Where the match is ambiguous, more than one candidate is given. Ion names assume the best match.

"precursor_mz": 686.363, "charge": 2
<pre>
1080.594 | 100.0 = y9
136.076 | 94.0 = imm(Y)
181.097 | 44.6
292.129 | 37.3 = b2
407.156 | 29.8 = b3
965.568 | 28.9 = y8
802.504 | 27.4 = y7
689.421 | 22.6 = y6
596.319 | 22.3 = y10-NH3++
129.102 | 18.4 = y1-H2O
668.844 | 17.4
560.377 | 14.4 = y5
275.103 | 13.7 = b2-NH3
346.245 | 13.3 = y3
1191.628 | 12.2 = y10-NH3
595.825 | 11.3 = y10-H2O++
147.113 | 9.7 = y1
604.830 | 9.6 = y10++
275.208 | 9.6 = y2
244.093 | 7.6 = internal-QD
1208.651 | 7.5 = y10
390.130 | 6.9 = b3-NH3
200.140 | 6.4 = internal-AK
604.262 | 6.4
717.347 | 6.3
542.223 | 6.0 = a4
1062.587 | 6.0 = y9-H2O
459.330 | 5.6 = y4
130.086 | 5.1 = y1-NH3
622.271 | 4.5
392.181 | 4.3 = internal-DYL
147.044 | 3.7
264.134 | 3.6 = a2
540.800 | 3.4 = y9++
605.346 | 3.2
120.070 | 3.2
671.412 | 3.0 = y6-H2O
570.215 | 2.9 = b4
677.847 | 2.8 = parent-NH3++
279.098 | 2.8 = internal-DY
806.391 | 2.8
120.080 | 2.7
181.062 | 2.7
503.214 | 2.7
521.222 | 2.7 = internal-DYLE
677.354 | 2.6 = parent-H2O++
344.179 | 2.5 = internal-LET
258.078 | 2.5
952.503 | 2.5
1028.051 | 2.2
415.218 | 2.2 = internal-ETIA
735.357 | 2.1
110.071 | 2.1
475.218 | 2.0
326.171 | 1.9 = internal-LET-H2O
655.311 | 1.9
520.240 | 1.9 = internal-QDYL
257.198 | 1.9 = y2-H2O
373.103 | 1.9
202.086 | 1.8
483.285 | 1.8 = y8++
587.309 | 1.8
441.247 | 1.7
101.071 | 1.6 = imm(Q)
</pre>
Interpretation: YQDYLETIAKK
Match confidence: firm
Could also be: n/a
Mods: none | Molecular formula: C63H98N14O20 | Calculated mass: 1370.7082 Da | Bond coverage: 10 of 10 | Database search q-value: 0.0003 | Protein: Na(+)-translocating NADH-quinone reductase subunit C (nqrC, F0RB63)

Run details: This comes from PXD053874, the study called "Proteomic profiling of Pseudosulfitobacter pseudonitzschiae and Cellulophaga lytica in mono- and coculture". Species in the dataset: Cellulophaga lytica and Pseudosulfitobacter pseudonitzschiae. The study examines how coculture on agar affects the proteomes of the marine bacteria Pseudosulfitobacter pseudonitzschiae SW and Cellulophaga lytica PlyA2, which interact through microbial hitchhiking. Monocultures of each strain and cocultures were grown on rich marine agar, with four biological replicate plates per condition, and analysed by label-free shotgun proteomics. Sample details: material: cells from agar colonies; medium: RMAR agar (1.2% agar). Digest: trypsin. Fragmentation was carried out by HCD, with Orbitrap Exploris 480 as the instrument.